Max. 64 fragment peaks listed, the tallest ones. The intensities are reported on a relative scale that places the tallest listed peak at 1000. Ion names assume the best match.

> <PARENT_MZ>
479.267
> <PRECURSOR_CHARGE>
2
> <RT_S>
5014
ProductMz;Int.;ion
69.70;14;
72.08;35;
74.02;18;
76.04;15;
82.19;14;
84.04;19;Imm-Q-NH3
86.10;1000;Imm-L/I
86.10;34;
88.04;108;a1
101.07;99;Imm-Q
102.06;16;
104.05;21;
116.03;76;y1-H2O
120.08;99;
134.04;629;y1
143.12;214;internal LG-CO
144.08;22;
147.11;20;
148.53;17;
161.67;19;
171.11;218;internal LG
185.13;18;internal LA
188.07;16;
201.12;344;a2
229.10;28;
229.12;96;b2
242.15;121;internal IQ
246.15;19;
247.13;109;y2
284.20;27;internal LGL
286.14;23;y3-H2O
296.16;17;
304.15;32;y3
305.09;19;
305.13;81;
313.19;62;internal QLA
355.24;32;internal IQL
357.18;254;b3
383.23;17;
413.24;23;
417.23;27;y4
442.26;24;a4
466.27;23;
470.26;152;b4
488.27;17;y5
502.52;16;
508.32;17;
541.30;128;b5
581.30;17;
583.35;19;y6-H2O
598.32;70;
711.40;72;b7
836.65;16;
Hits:
1. DIQLALGLD, confident
Modified residues: none | Explained intensity: 84% | Cleavages seen: 7 of 8 | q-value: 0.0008

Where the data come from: The sample analysed here came from Psylliodes chrysocephalus. Sample details: material: whole body, adult females (pool of 4). Protease for the digest: trypsin. Fragment spectra were generated by HCD and measured on Q Exactive.